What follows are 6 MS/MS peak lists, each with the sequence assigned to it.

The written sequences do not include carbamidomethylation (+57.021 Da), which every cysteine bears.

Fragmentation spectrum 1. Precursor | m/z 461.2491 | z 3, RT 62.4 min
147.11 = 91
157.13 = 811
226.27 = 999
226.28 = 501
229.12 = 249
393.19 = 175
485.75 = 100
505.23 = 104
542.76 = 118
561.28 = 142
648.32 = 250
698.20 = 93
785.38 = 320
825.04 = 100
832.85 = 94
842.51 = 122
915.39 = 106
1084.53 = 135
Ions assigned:
y1+	147.11
a2+	157.13
int ID	229.12
y7++	393.19
y10++	542.76
y5+	561.28
y6+	648.32
y7+	785.38
y10+	1084.53
Ranking: {"AIIDAIHSGELDK": "90%"}
Matched intensity: 51%
Cleavages seen: 5 of 12
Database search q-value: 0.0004
Organism: Chlamydomonas reinhardtii
Order not shown by the fragments: A1-I3, D4-I6, G9-D12

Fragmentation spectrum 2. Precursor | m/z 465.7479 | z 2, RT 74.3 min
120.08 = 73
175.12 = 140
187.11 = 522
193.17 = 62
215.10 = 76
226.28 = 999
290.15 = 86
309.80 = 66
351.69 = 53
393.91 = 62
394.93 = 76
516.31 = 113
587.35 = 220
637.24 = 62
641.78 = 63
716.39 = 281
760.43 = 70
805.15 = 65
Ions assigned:
y1+	175.12
a2+	187.11
b2+	215.10
y2+	290.15
y4+	516.31
y5+	587.35
y6+	716.39
Ranking: {"DVEALLDR": "99%"}
Matched intensity: 47%
Cleavages seen: 5 of 7
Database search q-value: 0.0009
Organism: Chlamydomonas reinhardtii
Order not shown by the fragments: D1-V2

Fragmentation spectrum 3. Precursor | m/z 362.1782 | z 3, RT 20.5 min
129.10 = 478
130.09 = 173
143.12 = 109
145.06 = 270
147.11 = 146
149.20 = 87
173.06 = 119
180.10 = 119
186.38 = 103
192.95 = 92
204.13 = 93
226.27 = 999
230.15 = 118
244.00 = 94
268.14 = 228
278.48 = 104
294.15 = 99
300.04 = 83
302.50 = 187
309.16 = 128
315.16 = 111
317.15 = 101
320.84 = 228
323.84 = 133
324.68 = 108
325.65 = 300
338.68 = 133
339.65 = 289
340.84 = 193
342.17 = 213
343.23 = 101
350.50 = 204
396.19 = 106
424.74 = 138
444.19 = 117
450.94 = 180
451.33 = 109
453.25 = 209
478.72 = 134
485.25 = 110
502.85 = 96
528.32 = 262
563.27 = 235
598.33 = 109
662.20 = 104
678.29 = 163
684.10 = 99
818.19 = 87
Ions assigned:
y1-H2O+	129.10
y1-NH3+	130.09
a2+	145.06
y1+	147.11
b2+	173.06
y2-CH4SO+	230.15
y2+	294.15
y8+++	323.84
b6++	339.65
p-CH4SO+++	340.84
y3-CH4SO+	343.23
b7++	396.19
b4+	444.19
y8-CH4SO++	453.25
y8++	485.25
b6+	678.29
Ranking: {"DGDRPHLM(+15.99)K": "99%"}
Matched intensity: 34%
Cleavages seen: 6 of 8
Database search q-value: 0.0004
Organism: Chlamydomonas reinhardtii
Order not shown by the fragments: D3-R4, P5-H6

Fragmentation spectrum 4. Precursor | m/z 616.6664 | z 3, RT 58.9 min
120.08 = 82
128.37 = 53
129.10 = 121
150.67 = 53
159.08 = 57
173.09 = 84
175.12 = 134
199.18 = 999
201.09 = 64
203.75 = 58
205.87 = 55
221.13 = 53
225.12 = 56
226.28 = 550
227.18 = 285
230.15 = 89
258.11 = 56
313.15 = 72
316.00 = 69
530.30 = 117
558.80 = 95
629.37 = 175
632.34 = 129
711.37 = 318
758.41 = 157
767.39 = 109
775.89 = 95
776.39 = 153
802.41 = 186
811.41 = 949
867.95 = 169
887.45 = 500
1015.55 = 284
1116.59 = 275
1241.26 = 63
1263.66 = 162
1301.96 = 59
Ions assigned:
immonium F	120.08
int GT	159.08
int AE-CO	173.09
y1+	175.12
a2+	199.18
int AE	201.09
b2+	227.18
int TK	230.15
int AEG	258.11
y4+	530.30
y9++	558.80
y5+	629.37
y10++	632.34
y12++	711.37
y6+	758.41
y13-NH3++	767.39
y13++	775.89
y13++ M+1	776.39
y14-H2O++	802.41
y14++	811.41
y15++	867.95
y7+	887.45
y8+	1015.55
y9+	1116.59
y10+	1263.66
Ranking: {"LIAEGTFTKEEVQQVR": "99%"}
Matched intensity: 82%
Cleavages seen: 12 of 15
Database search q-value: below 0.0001
Organism: Chlamydomonas reinhardtii
Order not shown by the fragments: G5-T6, Q13-V15

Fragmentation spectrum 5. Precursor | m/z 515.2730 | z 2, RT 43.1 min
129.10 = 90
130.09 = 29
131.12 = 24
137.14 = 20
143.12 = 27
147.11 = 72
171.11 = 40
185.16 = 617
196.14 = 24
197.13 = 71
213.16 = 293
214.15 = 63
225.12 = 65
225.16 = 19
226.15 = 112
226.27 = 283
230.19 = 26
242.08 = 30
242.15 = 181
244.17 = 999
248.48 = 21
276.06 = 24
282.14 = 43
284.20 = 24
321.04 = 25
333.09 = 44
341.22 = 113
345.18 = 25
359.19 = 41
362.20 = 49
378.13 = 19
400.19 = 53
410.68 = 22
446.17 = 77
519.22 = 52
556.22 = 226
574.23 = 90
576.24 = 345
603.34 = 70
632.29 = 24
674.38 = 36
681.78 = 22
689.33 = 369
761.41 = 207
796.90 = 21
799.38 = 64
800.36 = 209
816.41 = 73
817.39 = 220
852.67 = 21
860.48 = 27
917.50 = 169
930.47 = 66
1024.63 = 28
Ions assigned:
y1-H2O+	129.10
y1-NH3+	130.09
int IG-CO	143.12
y1+	147.11
int IG	171.11
a2+	185.16
b2+	213.16
int LQ-CO	214.15
y2-H2O+	226.15
int LQ	242.15
y2+	244.17
int CD	276.06
int GCD	333.09
b3+	341.22
y3+	359.19
y7-H2O++	400.19
int IGCD	446.17
y4+	519.22
y5+	576.24
y6+	689.33
y7-H2O+	799.38
y7-NH3+	800.36
y7+	817.39
y8+	930.47
Ranking: {"VLQIGCDPK": "99%"}
Matched intensity: 70%
Cleavages seen: 8 of 8
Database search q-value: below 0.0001
Order not shown by the fragments: none

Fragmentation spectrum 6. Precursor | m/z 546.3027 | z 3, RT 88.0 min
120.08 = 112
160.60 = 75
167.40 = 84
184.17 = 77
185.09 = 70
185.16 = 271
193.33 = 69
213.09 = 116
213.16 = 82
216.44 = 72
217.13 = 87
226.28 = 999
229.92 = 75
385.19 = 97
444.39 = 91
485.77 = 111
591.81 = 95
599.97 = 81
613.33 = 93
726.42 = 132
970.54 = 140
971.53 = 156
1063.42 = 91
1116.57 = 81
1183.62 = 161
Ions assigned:
immonium F	120.08
a2+	185.16
b2+	213.16
y8++	485.77
y10++	591.81
y5+	613.33
y6+	726.42
y8+	970.54
Ranking: {"VLLEPDPFLSELHK": "90%"}
Matched intensity: 29%
Cleavages seen: 5 of 13
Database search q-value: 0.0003
Organism: Chlamydomonas reinhardtii
Order not shown by the fragments: V1-L2, L3-E4, P5-D6, P7-F8, S10-K14

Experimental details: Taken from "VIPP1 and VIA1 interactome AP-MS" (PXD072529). Species in the dataset: Synechocystis sp. PCC 6803 and Chlamydomonas reinhardtii. Sample conditions: extract: co-immunoprecipitation eluate, in-gel trypsin digest. Proteins were proteolysed with trypsin. The technique used to fragment the peptides was HCD.